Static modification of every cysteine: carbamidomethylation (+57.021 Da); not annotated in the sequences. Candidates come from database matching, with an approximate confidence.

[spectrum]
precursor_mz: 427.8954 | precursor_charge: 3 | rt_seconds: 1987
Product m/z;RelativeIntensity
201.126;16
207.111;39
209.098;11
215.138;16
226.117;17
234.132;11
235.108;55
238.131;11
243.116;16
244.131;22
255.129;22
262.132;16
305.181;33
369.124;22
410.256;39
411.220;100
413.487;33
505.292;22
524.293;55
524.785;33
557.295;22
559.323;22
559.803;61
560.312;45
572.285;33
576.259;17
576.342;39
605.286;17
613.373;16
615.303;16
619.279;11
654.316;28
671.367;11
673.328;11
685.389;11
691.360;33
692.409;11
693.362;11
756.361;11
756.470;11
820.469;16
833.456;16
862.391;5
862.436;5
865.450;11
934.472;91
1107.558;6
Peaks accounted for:
y(3): 305.181
y(5): 505.292
y(6): 576.342
y(7): 691.360
y(9): 934.472
y(10)^2: 524.293
y(11)^2: 559.803
b(2): 235.108
y(2)-NH3: 201.126
a(2): 207.111
Putative IDs:
1. YALDKDASLSAK: 99%
Formula: C56H92N14O20
Matched intensity: 38%
Cleavages seen: 7 of 11
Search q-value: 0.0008
Observed mass: 1280.664 Da

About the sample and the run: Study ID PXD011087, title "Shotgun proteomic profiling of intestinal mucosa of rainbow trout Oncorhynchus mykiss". Biological source: Oncorhynchus mykiss. The sample: material: posterior intestinal mucosa; treatment: Yersinia ruckeri biotype 1 (CSF007-82) bath exposure; time: 3 days post exposure; extract: FASP tryptic digest. The protein sample was treated with trypsin for digestion. The measurements were made on TripleTOF 5600.